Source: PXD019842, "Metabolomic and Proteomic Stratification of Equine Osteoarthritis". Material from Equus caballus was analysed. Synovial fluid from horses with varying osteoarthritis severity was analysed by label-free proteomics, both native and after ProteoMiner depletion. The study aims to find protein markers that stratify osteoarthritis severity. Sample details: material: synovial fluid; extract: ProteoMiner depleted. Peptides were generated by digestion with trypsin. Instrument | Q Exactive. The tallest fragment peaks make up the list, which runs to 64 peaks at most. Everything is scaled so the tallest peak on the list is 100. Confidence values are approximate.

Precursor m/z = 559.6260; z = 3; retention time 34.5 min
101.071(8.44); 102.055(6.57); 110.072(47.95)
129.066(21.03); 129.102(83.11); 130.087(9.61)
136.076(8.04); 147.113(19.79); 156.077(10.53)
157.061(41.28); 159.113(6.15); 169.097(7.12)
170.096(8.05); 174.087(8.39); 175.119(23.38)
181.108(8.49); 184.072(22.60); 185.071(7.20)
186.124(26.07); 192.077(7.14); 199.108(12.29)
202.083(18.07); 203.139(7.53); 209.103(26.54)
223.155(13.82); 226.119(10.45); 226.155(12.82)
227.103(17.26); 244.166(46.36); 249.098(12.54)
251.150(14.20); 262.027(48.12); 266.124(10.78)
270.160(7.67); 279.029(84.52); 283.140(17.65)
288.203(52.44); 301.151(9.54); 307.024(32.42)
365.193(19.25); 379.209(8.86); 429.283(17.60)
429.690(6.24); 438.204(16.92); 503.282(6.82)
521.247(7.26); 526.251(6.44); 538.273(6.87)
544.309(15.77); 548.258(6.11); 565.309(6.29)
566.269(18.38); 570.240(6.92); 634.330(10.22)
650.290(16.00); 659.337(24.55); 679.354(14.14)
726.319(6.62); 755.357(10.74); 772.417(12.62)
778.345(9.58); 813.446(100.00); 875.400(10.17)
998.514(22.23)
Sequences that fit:
* (cam)-GSVQHLPELDDGKPK | favoured, 70%
Fragment annotation: y1 +K 147.11, y2 +P 244.17, y4 +GK 429.28, y5 +D 544.31, y6 +D 659.34, y7 +L 772.42, y9 +PE 998.51, b2 +(cam)-GS 202.08, b3 +V 301.15, b5 +QH 566.27, b6 +L 679.35, y1-18 129.10, y1-17 130.09, y2-18 226.16, b2-18 184.07, b3-18 283.14, b5-18 548.26, a2 174.09, a5 538.27, int. VQH 365.19, int. QHL 379.21, int. PELDD 570.24, imm(Q) 101.07, imm(E) 102.06, imm(H) 110.07